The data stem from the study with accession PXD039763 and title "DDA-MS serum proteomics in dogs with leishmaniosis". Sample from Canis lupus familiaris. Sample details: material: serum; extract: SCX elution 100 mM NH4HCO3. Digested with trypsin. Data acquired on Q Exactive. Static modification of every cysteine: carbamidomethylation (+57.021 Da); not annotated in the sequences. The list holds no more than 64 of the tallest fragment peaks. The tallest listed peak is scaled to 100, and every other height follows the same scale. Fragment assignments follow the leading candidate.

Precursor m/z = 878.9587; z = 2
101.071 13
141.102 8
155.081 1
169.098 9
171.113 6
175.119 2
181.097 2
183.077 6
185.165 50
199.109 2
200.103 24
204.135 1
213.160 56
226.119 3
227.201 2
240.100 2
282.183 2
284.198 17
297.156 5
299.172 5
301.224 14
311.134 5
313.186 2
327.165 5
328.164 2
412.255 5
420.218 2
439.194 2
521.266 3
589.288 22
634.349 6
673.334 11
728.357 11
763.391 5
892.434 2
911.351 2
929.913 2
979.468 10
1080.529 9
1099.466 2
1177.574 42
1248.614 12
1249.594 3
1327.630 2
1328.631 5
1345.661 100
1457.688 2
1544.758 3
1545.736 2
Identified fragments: y1 +R = 175.119, y4 +SAS = 420.218, y5 +T = 521.266, y6 +L = 634.349, y7 +E = 763.391, y8 +E = 892.434, y9 +S = 979.468, y10 +T = 1080.529, y11 +P = 1177.574, y11^2 = 589.288, y12 +A = 1248.614, y13 +P = 1345.661, y13^2 = 673.334, y15 +AQ = 1544.758, b2 +LV = 213.160, b3 +A = 284.198, b4 +Q = 412.255, y13-H2O = 1327.630, y13-NH3 = 1328.631, y14-H2O^2 = 728.357, a2 = 185.165, internal PA-CO = 141.102, internal PA = 169.098, internal VA = 171.113, internal PT-H2O = 181.097, internal PT = 199.109, internal AQ = 200.103, internal QP = 226.119, internal AQP = 297.156, internal VAQ = 299.172, immonium Q = 101.071
Assignment: LVAQPAPTSEELTSASR (99%)
Modifications: none; Calculated mass: 1755.9003 Da; Precursor mass error: +1.5 ppm; Protein's organism: Canis lupus; Peptide ends: one end was not made by the enzyme